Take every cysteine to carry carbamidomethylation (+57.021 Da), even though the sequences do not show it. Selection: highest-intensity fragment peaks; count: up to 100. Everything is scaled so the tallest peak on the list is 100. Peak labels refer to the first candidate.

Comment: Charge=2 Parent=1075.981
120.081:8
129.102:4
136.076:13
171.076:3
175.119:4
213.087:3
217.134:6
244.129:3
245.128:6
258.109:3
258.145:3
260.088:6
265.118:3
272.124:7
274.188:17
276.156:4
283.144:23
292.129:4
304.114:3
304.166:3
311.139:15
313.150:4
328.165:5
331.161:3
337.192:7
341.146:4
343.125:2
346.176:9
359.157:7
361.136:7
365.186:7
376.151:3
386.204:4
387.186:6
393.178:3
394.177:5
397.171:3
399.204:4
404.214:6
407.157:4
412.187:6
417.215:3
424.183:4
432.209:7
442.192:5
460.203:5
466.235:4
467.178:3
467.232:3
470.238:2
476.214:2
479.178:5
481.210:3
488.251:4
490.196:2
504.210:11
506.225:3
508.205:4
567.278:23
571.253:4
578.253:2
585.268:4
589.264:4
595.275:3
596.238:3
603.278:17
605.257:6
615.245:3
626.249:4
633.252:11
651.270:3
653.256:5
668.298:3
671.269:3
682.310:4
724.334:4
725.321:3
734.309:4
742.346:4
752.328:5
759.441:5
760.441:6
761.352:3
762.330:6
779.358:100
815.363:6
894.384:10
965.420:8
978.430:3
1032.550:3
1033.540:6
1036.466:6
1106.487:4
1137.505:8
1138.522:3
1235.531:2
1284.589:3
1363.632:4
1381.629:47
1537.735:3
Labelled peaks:
276.16,y2+ +EK
404.21,y3+ +Q
567.28,y4+ +Y
682.31,y5+ +D
779.36,y6+ +P
894.38,y7+ +D
965.42,y8+ +A
1036.47,y9+ +A
1137.51,y10+ +T
1381.63,y12+ +PF
311.14,b2+ +FY
412.19,b3+ +T
671.27,b6+ +SDG
129.10,y1-H2O+
258.15,y2-H2O+
386.20,y3-H2O+
387.19,y3-NH3+
761.35,y6-H2O+
762.33,y6-NH3+
394.18,b3-H2O+
481.21,b4-H2O+
596.24,b5-H2O+
653.26,b6-H2O+
752.33,b7-H2O+
283.14,a2+
213.09,internal DP
217.13,internal PF-CO
244.13,internal TAA
245.13,internal PF
258.11,internal QE
260.09,internal SDG
265.12,internal YT
272.12,internal DGV
292.13,internal YQ
304.11,internal TSD
328.17,internal PFT-H2O
346.18,internal PFT
359.16,internal SDGV
361.14,internal TSDG
376.15,internal PDY
407.16,internal DYQ
417.22,internal PFTA
467.18,internal YTSD
488.25,internal PFTAA
504.21,internal PDYQ
603.28,internal PFTAAD
633.25,internal PDYQE
120.08,immonium F
136.08,immonium Y
Candidate: FYTSDGVPFTAADPDYQEK
Posterior probability: 0.99
Modifications: none | Theoretical neutral mass: 2149.9480 Da | Cleavages seen: 13 of 18 | Species: Homo sapiens | Measured neutral mass: 2149.947 Da

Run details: The sample analysed here came from Homo sapiens. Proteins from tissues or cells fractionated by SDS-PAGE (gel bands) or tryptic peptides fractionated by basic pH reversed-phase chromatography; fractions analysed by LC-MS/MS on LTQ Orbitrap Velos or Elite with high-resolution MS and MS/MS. The sample: clinical group: histologically normal; time: adult; material: monocytes; extract: basic reversed-phase peptide fractionation; method: basic reversed-phase fractionation, LTQ Orbitrap Elite; fraction: 09. Precursors were fragmented using HCD.